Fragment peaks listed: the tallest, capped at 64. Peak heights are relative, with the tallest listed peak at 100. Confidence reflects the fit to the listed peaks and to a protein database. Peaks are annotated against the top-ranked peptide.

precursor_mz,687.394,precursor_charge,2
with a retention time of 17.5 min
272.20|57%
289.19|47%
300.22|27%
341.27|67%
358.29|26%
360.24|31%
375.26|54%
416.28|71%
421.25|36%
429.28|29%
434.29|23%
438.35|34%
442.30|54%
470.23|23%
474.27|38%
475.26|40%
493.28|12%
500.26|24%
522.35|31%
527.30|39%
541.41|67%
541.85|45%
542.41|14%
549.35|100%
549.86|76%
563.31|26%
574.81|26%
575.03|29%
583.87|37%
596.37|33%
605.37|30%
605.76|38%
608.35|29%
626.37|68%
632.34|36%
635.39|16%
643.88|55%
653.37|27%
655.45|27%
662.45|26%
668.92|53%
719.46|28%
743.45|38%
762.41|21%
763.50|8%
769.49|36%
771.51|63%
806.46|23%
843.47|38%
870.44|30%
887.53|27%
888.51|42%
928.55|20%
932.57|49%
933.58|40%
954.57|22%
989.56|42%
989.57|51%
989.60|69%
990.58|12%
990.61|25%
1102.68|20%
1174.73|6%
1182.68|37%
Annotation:
- b3, 272.20
- b5, 442.30
- y5, 541.41
- b6, 605.37
- y12^2, 643.88
- y6, 655.45
- b7, 719.46
- y7, 769.49
- y8, 932.57
- y9, 989.60
- y9 iso1, 990.58
- y10, 1102.68
Candidate sequences:
1. SIALGYNNPALIK | confident
Modified residues: none
Formula: C63H104N16O18
Calculated monoisotopic mass: 1372.7715 Da
Explained intensity: 21%
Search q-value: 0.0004
Protein: 4-aminobutyrate aminotransferase (UGA1, P17649)
Organism: Saccharomyces cerevisiae
Peptide ends: one end was not made by the enzyme
Stretches of unproven order: I2-A3, P9-K13

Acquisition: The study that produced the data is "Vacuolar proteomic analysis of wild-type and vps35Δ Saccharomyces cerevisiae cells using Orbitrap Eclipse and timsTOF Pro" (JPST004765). The sample originates from Saccharomyces cerevisiae. Experimental condition: strain: BY4741; material: isolated vacuoles; genotype: wild type; time: stationary phase. Proteins were subjected to digestion with trypsin. Fragments were measured at unit resolution, so match them within 0.5 m/z.